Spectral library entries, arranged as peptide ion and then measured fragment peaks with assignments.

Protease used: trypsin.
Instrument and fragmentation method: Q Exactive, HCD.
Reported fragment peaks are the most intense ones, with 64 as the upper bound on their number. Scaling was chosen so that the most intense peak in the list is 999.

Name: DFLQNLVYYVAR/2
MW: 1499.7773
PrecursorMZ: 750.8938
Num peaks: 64
120.081 211 Imm-F
133.042 88
136.075 75 Imm-Y
148.060 235
171.148 384
173.091 72
175.118 190 y1
185.127 120
199.143 781
201.122 129
213.159 81
217.080 163
231.096 87
235.091 652
242.149 157
246.155 93 y2
247.100 81
263.101 437 b2
284.195 105
294.180 147
312.168 999
312.225 530
314.204 65
342.175 76
345.224 83 y3
348.176 71
355.269 81
366.201 97
376.185 102 b3
383.263 240
443.228 103
454.212 109
457.208 67
502.335 76
505.307 97
505.807 114
508.287 145 y4
514.266 123
540.826 67
541.328 151
554.299 73
587.264 75
627.348 227
631.376 77
671.347 404 y5
698.384 253
769.420 325
770.418 702 y6
840.464 76
860.486 69
882.505 255
883.503 461 y7
896.519 110
953.540 129
969.536 73
974.512 177
975.511 244
997.541 423 y8
1088.596 164
1108.573 82 y9-NH3
1116.585 162
1117.588 267
1125.598 295 y9
1152.684 109
Match probability: 0.99

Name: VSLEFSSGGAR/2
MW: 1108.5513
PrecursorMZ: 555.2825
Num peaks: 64
84.045 149 Imm-E-H2O
84.081 165
86.097 999 Imm-L/I
101.071 162
102.055 84 Imm-E
104.053 71
110.071 154
112.087 54 Imm-R-NH3
115.086 66
120.081 171 Imm-F
129.065 53
129.102 244
130.086 69
136.075 200
143.117 116
147.112 124
158.092 62 y1-NH3
159.112 79 a2
169.132 54
171.112 67
173.128 78
175.118 294 y1
183.111 51
183.148 53
185.164 135
186.086 53 GGA internal
187.071 52
187.107 113 b2
187.143 335
193.096 89
197.128 57
201.122 173
202.081 67 SGG internal
212.102 60
213.159 69
215.138 164
218.148 55
229.115 76
240.096 57
243.133 108
244.164 51
246.155 202 y2
282.180 115 b3-H2O
343.232 89
344.235 162
447.230 52 y5
519.611 108
534.261 220 y6
545.765 51
546.274 50 p-H2O^2
578.284 50
674.340 73
674.838 86
681.327 315 y7
724.369 109
725.339 126
726.362 50
750.341 63
810.369 216 y8
851.423 50
852.425 59
863.439 99
923.451 96 y9
1010.486 96 y10
Match probability: 0.99